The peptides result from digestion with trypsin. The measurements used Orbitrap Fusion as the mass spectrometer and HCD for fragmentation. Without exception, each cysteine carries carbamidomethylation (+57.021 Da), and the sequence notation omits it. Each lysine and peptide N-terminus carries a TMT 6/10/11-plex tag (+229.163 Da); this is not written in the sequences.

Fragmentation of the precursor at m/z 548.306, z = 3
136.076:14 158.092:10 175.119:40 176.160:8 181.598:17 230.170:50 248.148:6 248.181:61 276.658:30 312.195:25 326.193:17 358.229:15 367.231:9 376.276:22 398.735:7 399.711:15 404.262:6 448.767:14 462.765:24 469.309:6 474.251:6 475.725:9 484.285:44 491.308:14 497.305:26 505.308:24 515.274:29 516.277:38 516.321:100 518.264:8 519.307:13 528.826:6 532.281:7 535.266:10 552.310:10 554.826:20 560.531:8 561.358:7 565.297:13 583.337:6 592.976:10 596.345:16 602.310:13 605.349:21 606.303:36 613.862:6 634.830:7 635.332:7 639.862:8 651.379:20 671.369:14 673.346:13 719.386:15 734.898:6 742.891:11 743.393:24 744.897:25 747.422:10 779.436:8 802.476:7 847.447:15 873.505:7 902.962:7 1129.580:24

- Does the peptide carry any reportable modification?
  Negative.

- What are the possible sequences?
  QRPGQQIATCVR, confident, 99%

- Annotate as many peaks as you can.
  y1 +R at 175.119 | y4 +TCV at 535.266 | y5 +A at 606.303 | y6 +I at 719.386 | y7 +Q at 847.447 | y10 +PGQ at 1129.580 | y10 2+ at 565.297 | b1 +Q at 358.229 | b5 2+ at 398.735 | b6 2+ +Q at 462.765 | b7 2+ +I at 519.307 | b8 2+ +A at 554.826 | b9 2+ +T at 605.349 | b11 2+ +CV at 734.898 | y1-NH3 at 158.092 | y11-NH3 2+ at 634.830 | b2-NH3 at 497.305 | b4-NH3 at 651.379 | b4-NH3 2+ at 326.193 | b5-NH3 at 779.436 | b9-H2O 2+ at 596.345 | intact tag at 230.170 | y11-NH3 2+ isotope at 635.332

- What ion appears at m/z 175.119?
  m/z 175.119 corresponds to y1, i.e. the last residue (R), charge 1+.